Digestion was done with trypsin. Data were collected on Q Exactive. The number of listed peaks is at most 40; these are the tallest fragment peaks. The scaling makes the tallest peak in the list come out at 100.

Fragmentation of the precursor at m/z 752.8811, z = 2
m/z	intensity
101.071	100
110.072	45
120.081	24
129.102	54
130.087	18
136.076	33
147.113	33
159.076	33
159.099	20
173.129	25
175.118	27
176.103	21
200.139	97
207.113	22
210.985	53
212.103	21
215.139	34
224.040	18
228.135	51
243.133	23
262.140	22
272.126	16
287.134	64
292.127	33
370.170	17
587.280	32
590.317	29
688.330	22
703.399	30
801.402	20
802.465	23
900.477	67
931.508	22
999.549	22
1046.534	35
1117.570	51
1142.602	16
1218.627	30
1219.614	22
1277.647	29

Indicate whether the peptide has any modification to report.
Yes, namely deamidation on N13.

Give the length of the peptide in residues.
Length: 14 residues.

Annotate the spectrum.
101.071 -> imm. Q, 129.102 -> y1-18, 130.087 -> y1-17, 147.113 -> y1, 159.076 -> b2, 262.140 -> y2, 287.134 -> b3, 370.170 -> b4-18, 590.317 -> y5, 703.399 -> y6, 802.465 -> y7, 931.508 -> y8, 1046.534 -> y9, 1117.570 -> y10, 1218.627 -> y11

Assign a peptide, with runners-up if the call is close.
{"TGQTADEVLNTLN[+0.9840]K": "95%"}

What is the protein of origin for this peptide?
Acetate kinase (ackA, P37877), residues 255 to 268.

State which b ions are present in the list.
b2 and b3.

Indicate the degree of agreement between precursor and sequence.
Calculated m/z 752.8781 implies an error of +4.0 ppm.

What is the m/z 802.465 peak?
The peak at m/z 802.465 is y7: the last 7 residues (VLNTLNK), charge 1+.